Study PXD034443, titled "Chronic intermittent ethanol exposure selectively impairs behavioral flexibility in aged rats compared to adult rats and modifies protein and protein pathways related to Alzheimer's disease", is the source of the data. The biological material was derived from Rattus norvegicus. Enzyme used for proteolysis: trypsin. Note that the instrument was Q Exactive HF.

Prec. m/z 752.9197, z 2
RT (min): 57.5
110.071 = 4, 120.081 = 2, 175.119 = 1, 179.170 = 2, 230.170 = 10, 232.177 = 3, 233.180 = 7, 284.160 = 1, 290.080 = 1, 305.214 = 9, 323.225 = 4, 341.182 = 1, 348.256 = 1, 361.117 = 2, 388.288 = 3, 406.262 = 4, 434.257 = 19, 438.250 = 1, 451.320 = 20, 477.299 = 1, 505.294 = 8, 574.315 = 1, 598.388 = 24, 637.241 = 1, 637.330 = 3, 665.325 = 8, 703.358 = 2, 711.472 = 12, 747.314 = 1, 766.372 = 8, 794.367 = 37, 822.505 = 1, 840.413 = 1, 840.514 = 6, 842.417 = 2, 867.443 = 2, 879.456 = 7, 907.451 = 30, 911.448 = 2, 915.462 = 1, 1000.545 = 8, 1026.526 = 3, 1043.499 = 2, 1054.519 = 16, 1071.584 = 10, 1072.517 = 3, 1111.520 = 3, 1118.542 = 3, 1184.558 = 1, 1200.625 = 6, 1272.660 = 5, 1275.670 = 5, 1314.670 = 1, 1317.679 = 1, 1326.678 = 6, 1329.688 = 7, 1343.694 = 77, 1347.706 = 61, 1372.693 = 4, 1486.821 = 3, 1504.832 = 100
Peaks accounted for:
mz,ion
451.320,y1 +K(tmtpro)
598.388,y2 +F
711.472,y3 +I
840.514,y4 +E
1000.545,y5 +C(cam)
1071.584,y6 +A
434.257,b1 +(tmtpro)-E
505.294,b2 +A
665.325,b3 +C(cam)
794.367,b4 +E
907.451,b5 +I
1054.519,b6 +F
822.505,y4-18
406.262,a1
477.299,a2
637.330,a3
766.372,a4
879.456,a5
1026.526,a6
1504.832,precursor
361.117,AC(cam)E internal
120.081,imm F
305.214,intact tag
Interpretation: (tmtpro)-EAC(cam)EIFK(tmtpro) (very high)
Elemental formula: C55[13C]14H111N11[15N]4O19S; Precursor error: -0.3 ppm; Bonds covered: 6 of 6; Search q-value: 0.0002; Protein's organism: Rattus norvegicus; Residues whose order the peaks leave open: none